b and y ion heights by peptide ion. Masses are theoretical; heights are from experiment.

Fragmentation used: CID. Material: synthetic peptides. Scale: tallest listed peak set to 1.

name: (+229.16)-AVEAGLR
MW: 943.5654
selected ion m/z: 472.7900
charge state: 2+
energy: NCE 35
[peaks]
175.119	0.25 y1
273.156	0.06 y5++
288.203	0.02 y2
301.207	0.16 b1
322.690	0.05 y6++
345.224	0.08 y3
400.276	0.16 b2
416.262	1.00 y4
529.318	0.93 b3
545.304	0.08 y5
600.355	0.15 b4
644.373	0.17 y6
657.377	0.52 b5
770.461	0.43 b6
//

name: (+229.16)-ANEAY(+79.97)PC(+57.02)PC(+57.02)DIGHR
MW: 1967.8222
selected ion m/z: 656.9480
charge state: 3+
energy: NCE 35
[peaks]
241.645	0.01 y4++
301.207	0.03 b1
369.199	0.09 y3
379.174	0.01 y6++
415.250	0.02 b2
427.701	0.37 y7++
482.283	0.17 y4
507.716	0.06 y8++
544.293	0.10 b3
556.242	1.00 y9++
597.310	0.16 y5
615.330	0.36 b4
677.757	0.05 y10++
713.276	0.04 y11++
757.341	0.05 y6
834.818	0.02 y13++
854.394	0.45 y7
858.360	0.84 b5
897.863	0.08 b13++
955.412	0.02 b6
1014.424	0.04 y8
1111.477	0.12 y9
1115.443	0.17 b7
//

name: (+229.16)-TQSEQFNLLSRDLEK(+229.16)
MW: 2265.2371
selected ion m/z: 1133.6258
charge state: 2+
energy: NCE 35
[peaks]
331.218	0.03 b1
376.276	0.34 y1
459.276	0.13 b2
505.318	0.14 y2
545.327	0.02 y7++
546.308	0.14 b3
601.869	0.05 y8++
618.402	0.92 y3
658.890	0.03 y9++
675.351	0.33 b4
732.425	0.06 y10++
733.429	0.24 y4
767.415	0.05 b11++
796.454	0.22 y11++
803.410	0.27 b5
824.928	0.65 b12++
860.975	0.06 y12++
881.470	0.11 b13++
889.530	0.16 y5
904.491	0.17 y13++
945.992	0.48 b14++
950.478	0.20 b6
968.521	0.20 y14++
976.562	0.32 y6
1064.521	0.30 b7
1089.646	0.41 y7
1177.605	0.29 b8
1202.731	0.19 y8
1290.689	0.30 b9
1316.774	0.20 y9
1377.721	0.08 b10
1463.842	0.22 y10
1533.822	0.17 b11
1591.901	0.32 y11
1648.849	1.00 b12
1720.943	0.08 y12
1761.933	0.12 b13
1807.975	0.17 y13
1890.976	0.46 b14
1936.034	0.05 y14
//

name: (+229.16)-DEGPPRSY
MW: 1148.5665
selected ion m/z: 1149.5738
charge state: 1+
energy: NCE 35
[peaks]
345.197	0.01 b1
474.240	0.02 b2
531.261	0.01 b3
619.320	0.04 y5
628.314	0.01 b4
676.341	0.58 y6
805.384	1.00 y7
881.468	0.06 b6
968.500	0.04 b7
//

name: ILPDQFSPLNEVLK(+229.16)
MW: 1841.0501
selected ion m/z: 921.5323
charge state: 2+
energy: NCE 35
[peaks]
376.276	0.06 y1
489.360	0.04 y2
567.314	0.01 b5
588.428	0.02 y3
702.408	0.02 y10++
714.382	0.04 b6
717.471	0.02 y4
801.414	0.04 b7
808.448	1.00 y12++
831.514	0.03 y5
864.990	0.02 y13++
898.467	0.03 b8
1011.551	0.02 b9
1041.651	0.13 y7
1128.683	0.11 y8
1254.636	0.01 b11
1275.751	0.04 y9
1353.705	0.01 b12
1466.789	0.03 b13
//

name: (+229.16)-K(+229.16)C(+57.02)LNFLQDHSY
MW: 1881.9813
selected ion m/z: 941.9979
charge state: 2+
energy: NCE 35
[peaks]
406.172	0.07 y3
512.230	0.01 y8++
521.199	0.03 y4
561.331	0.09 b5++
587.428	0.09 b1
617.873	0.09 b6++
649.258	0.03 y5
681.902	0.13 b7++
739.416	1.00 b8++
747.459	0.03 b2
762.342	0.06 y6
807.945	0.51 b9++
851.461	0.80 b10++
860.543	0.24 b3
909.410	0.30 y7
974.586	0.10 b4
1023.453	0.03 y8
1121.654	0.14 b5
1136.537	0.01 y9
1234.738	0.16 b6
1296.568	0.03 y10
1362.797	0.16 b7
1477.824	0.30 b8
//

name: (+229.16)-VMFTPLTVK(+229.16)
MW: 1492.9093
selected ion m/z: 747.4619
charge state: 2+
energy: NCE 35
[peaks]
329.239	0.24 b1
376.276	0.25 y1
460.279	0.28 b2
475.344	0.13 y2
576.392	0.16 y3
607.348	0.37 b3
689.476	0.05 y4
708.395	0.69 b4
786.529	1.00 y5
887.576	0.37 y6
918.532	0.12 b6
1019.580	0.11 b7
1034.645	0.33 y7
1118.648	0.10 b8
1165.685	0.49 y8
//

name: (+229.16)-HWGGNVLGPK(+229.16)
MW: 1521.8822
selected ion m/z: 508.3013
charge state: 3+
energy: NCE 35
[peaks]
188.642	0.05 y1++
237.168	0.12 y2++
265.679	0.05 y3++
322.221	0.03 y4++
334.179	0.03 b4++
367.229	0.03 b1
371.755	0.02 y5++
376.276	0.09 y1
391.201	0.22 b5++
440.735	1.00 b6++
457.287	0.06 y7++
473.328	0.48 y2
497.277	0.74 b7++
525.788	0.66 b8++
530.350	0.63 y3
553.308	0.01 b2
574.314	0.02 b9++
578.837	0.04 y9++
610.330	0.06 b3
643.434	0.23 y4
667.351	0.03 b4
742.502	0.03 y5
880.463	0.05 b6
993.547	0.02 b7
1050.568	0.03 b8
//